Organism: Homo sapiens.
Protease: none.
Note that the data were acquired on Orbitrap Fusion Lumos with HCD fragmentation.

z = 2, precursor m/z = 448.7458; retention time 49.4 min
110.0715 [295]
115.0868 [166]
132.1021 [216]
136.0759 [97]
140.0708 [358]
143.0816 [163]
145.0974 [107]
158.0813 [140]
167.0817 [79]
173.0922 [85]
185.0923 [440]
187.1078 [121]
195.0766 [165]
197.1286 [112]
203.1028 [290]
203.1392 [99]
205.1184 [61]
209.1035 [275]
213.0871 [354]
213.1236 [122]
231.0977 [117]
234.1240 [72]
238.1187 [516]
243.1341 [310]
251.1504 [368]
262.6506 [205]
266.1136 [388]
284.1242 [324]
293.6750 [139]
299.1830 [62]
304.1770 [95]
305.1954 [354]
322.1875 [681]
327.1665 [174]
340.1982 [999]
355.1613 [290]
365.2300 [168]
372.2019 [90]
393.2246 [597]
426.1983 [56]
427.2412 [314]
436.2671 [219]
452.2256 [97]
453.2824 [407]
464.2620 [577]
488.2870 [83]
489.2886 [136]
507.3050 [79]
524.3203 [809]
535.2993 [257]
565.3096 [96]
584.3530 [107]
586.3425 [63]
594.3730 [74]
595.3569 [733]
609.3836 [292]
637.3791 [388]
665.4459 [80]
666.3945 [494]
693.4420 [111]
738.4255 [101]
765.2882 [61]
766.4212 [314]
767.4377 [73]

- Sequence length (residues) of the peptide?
  Length: 9 residues.

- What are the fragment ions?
  132.10 [y1 +L] | 203.14 [y2 +A] | 340.20 [y3 +H] | 453.28 [y4 +L] | 524.32 [y5 +A] | 595.36 [y6 +A] | 666.39 [y7 +A] | 767.44 [y8 +T] | 231.10 [b2 +ET] | 322.19 [y3-H2O] | 213.09 [b2-H2O] | 284.12 [b3-H2O] | 355.16 [b4-H2O] | 426.20 [b5-H2O] | 203.10 [a2] | 393.22 [AALH internal] | 110.07 [Imm-H]

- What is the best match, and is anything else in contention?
  ETAAALHAL
Estimated confidence: 99%

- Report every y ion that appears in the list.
  y1, y2, y3, y4, y5, y6, y7 and y8.

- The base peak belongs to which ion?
  That peak, m/z 340.1982, is y3: the last 3 residues (HAL), charge 1+.